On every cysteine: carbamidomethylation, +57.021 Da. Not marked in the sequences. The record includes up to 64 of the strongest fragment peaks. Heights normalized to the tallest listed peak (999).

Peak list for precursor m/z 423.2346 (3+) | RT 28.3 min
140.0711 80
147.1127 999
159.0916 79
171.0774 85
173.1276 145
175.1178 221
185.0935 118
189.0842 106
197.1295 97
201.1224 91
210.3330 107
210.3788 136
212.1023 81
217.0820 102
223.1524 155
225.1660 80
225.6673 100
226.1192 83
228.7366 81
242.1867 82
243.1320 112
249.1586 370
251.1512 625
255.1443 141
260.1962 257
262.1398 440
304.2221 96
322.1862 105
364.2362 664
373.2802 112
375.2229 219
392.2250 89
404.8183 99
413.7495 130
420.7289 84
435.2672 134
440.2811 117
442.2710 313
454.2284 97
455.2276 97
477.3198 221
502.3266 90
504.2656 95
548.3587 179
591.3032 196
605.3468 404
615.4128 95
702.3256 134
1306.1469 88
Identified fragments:
147.1127 → y1 +K
262.1398 → y2 +D
375.2229 → y3 +I
504.2656 → y4 +E
591.3032 → y5 +S
251.1512 → b2 +LH
364.2362 → b3 +L
477.3198 → b4 +L
548.3587 → b5 +A
702.3256 → y6-H2O
223.1524 → a2
217.0820 → ES internal
Best candidate: LHLLAESEIDK
Reliability: almost certain, 99%
Elemental formula: C56H94N14O19
Theoretical neutral mass: 1266.6820 Da
Error: +0.0 ppm
Matched intensity: 46%
Bonds covered: 9 of 10
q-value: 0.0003
Species: Homo sapiens
Order not fixed by the main ion series: L1-H2

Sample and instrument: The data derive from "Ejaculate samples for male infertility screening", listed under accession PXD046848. The material is from Homo sapiens. Sample details: material: spermatozoa; clinical group: healthy normozoospermic fertile. Cleavage enzyme: trypsin. Instrument: Q Exactive HF.